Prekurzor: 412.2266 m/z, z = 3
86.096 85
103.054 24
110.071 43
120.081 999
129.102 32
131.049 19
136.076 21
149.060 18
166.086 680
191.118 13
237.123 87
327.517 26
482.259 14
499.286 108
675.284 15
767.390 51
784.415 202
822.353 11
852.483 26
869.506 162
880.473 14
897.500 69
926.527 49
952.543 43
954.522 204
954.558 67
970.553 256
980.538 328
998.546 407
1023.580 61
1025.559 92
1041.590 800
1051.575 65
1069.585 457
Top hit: VSRRNGNLTAF
Certainty: fairly confident, 90%
Molecular formula: C52H87N19O16
Calculated mass: 1233.6578 Da
Error: +0.1 ppm
Intensity explained: 84%
Backbone bonds with an ion: 4 of 10
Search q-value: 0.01
Measured neutral mass: 1233.658 Da
Stretches of unproven order: V1-N7
Peaks accounted for: y1 (166.086), y2 (237.123), b7 (784.415), b8 (897.500), b9 (998.546), b10 (1069.585), b7-NH3 (767.390), b8-NH3 (880.473), b9-H2O (980.538), b10-H2O (1051.575), a8 (869.506), a9 (970.553), a10 (1041.590), imm L/I (86.096), imm F (120.081)

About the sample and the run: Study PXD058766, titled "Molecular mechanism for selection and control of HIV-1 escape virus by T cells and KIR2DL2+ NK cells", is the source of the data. Species listed for the study: Homo sapiens and Human immunodeficiency virus 1. Take into account that no protease digestion was applied to these peptides. Spectrometer: Q Exactive HF.